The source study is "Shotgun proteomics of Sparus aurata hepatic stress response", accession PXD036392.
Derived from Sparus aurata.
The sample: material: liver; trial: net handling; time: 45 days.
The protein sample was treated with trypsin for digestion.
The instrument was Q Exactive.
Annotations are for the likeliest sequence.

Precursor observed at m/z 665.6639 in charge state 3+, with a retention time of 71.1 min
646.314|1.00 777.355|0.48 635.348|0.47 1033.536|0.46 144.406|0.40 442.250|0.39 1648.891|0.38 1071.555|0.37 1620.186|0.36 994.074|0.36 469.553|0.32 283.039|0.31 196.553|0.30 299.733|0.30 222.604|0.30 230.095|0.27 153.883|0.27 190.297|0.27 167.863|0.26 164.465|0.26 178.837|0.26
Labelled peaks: b5 635.348 | y6 646.314 | y7 777.355 | b10 1071.555
Possible peptides: {"RTYITPPGQGFMPSDTAR": "60%", "none of these": "40%"}